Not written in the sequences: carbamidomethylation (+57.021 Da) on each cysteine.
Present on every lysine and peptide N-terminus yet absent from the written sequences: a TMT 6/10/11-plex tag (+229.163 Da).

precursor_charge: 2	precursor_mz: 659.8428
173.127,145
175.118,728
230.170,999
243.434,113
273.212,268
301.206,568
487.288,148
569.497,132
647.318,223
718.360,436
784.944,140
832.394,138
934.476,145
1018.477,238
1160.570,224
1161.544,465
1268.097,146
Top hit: AWCAPESLR - 99%
Modified residues: only the fixed ones; Elemental formula: C55[13C]4H92N15[15N]O16S; Monoisotopic mass: 1317.6702 Da; Precursor error: +0.6 ppm; Explained intensity: 71%; Taxon: Homo sapiens; Observed mass: 1317.671 Da
Fragment annotation:
175.118  y1
832.394  y7
1018.477  y8
301.206  b1
487.288  b2
647.318  b3
718.360  b4
273.212  a1
230.170  cleaved tag

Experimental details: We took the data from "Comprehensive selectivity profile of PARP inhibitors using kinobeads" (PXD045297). The biological material was derived from Homo sapiens. Conditions of this sample: material: lysate mix of HEK293, K-562, HepG2 cells and placenta; method: kinobeads pull-down, TMT labelled. Proteolysis was carried out with trypsin.